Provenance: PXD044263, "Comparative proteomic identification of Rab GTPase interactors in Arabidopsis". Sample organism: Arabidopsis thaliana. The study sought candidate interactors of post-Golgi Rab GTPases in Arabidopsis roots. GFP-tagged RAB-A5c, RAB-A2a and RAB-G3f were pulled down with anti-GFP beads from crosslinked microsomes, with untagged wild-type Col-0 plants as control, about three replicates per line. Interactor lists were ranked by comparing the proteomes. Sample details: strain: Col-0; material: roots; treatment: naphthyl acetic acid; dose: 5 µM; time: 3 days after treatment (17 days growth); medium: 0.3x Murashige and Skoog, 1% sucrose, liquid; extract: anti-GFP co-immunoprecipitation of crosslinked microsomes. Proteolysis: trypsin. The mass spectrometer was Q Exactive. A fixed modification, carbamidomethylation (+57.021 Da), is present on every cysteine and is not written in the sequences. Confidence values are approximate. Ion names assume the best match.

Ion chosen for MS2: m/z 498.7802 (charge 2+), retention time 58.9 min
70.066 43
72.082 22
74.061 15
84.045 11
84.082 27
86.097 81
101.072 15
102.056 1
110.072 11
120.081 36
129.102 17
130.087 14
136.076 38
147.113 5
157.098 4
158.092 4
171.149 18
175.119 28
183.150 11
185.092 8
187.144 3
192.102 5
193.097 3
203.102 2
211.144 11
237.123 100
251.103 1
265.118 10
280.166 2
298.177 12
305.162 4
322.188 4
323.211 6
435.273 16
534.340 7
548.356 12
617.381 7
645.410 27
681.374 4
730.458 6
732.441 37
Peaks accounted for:
175.12 → y1 +R
322.19 → y2 +F
435.27 → y3 +I
548.36 → y4 +L
645.41 → y5 +P
323.21 → y5++
732.44 → y6 +S
265.12 → b2 +TY
158.09 → y1-NH3
305.16 → y2-NH3
74.06 → a1
237.12 → a2
157.10 → SP-CO internal
183.15 → PL-CO internal
185.09 → SP internal
211.14 → PL internal
251.10 → YS internal
280.17 → SPL-H2O internal
298.18 → SPL internal
70.07 → Imm-P
86.10 → Imm-L/I
120.08 → Imm-F
136.08 → Imm-Y
Possible identities: {"TYSPLIFR": "confident"}
Backbone bonds with an ion: 6 of 7
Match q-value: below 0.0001
Observed mass: 995.546 Da